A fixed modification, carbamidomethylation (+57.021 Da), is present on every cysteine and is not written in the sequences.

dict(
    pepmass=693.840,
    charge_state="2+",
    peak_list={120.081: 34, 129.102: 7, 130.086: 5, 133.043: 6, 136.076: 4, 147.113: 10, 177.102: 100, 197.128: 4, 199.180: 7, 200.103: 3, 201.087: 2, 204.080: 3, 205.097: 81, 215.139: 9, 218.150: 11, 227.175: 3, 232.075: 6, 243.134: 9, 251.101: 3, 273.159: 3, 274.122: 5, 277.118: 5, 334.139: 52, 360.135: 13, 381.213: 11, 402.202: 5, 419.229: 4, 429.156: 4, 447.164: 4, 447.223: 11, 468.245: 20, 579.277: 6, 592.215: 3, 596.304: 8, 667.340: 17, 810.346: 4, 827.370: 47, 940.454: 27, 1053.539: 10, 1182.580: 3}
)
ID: GFELICAQSYAK
Confidence: 99%
PTMs: only the fixed ones
Bond coverage: 10 of 11
Ions assigned:
  120.08 imm(F)
  129.10 y1-H2O
  130.09 y1-NH3
  133.04 imm(C(cam))
  136.08 imm(Y)
  147.11 y1
  177.10 a2
  199.18 int. LI-CO
  200.10 int. AQ
  204.08 int. CA-CO
  205.10 b2
  215.14 int. EL-CO
  218.15 y2
  227.18 int. LI
  232.08 int. CA
  243.13 int. EL
  251.10 int. SY
  274.12 int. IC
  277.12 int. FE
  334.14 b3
  360.14 int. CAQ
  381.21 y3
  419.23 a4
  447.16 int. CAQS
  447.22 b4
  468.25 y4
  579.28 y5-NH3
  596.30 y5
  667.34 y6
  810.35 y7-NH3
  827.37 y7
  940.45 y8
  1053.54 y9
  1182.58 y10

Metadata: The study's record names Spodoptera frugiperda and Trichoplusia ni. Sample conditions: strain: Sf21; material: cells; extract: tryptic peptides, high pH reversed-phase prefractionated; method: MaxQuant Andromeda peak list, HCD FTMS. Proteins were proteolysed with trypsin. Multiply charged fragments may be listed at their singly charged m/z, since the data were charge-deconvoluted.